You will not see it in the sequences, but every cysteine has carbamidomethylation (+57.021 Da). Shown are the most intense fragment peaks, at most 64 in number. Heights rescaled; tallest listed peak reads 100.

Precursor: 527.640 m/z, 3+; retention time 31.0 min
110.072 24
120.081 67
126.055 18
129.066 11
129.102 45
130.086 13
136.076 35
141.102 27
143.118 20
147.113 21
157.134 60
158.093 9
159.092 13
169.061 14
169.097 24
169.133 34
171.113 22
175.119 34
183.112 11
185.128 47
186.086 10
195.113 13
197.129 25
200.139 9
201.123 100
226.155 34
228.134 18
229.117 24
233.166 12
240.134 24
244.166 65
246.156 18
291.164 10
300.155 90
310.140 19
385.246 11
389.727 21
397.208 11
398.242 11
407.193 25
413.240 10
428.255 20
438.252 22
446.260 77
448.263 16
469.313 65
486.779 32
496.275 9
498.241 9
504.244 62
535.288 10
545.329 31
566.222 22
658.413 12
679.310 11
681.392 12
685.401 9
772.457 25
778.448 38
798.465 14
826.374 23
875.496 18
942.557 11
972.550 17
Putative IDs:
1) ALDIPVPPPPDPKPK: high
Modifications: none
Share of listed intensity explained: 44%
Bond coverage: 10 of 14
Source protein: Ras protein RABF2b (EmuJ_001004250, A0A068YG74)
Residues: 165-179
Neutral mass: 1579.898 Da
Peak labels: 129.10 y1-H2O | 130.09 y1-NH3 | 147.11 y1 | 157.13 a2 | 185.13 b2 | 226.16 y2-H2O | 244.17 y2 | 300.16 b3 | 310.14 int(PPD) | 385.25 a4 | 389.73 y7(2+) | 407.19 int(PPPD) | 413.24 b4 | 438.25 y8(2+) | 469.31 y4 | 486.78 y9(2+) | 504.24 int(PPPPD) | 535.29 int(PPDPK) | 681.39 y6 | 778.45 y7 | 875.50 y8 | 972.55 y9

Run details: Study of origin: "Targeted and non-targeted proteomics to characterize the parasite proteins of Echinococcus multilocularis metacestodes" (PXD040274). Biological source: Echinococcus multilocularis. Sample details: material: metacestode vesicle tissue; method: nanoLC C18, Q Exactive, data-dependent label-free. Protein digestion was performed with trypsin. Tandem mass spectra were obtained by HCD.